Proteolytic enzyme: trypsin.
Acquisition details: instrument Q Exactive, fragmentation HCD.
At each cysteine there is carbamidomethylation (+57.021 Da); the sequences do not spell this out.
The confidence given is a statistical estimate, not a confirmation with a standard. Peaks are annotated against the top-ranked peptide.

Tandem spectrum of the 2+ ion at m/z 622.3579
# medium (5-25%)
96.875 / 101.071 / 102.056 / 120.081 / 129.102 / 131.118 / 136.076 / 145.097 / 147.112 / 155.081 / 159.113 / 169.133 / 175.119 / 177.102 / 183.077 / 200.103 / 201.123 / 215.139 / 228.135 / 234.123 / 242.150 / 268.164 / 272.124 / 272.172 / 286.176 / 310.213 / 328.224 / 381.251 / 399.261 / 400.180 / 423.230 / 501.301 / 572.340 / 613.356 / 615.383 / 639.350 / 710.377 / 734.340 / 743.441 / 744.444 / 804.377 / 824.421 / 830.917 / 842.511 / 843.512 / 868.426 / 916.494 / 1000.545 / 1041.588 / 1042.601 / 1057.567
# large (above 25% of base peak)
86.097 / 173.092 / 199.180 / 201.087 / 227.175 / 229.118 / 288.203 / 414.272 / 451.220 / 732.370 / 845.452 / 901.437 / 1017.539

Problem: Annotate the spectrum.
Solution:
y1+ 147.112
y4+ 414.272
y5+ 501.301
y6+ 572.340
y7+ 732.370
y8+ 845.452
y8++ 423.230
y9+ 916.494
y10+ 1017.539
b2+ 227.175
b3+ 328.224
b4+ 399.261
y1-H2O+ 129.102
b3-H2O+ 310.213
b4-H2O+ 381.251
a2+ 199.180
prec-H2O++ 613.356
int TA-CO 145.097
int PG 155.081
int TA 173.092
int IT 215.139
int PGL 268.164
int ITA 286.176
Imm-L/I 86.097

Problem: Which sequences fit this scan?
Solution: {"LITALCASPGLK": "99%"}
Likely interfering peptide: AEAQVQLVDLR, 2+, precursor 621.35. Ions: y1+ 175.119, b2+ 201.087, b3+ 272.124, y2+ 288.203, b4+ 400.180, y5+ 615.383, y6+ 743.441, y7+ 842.511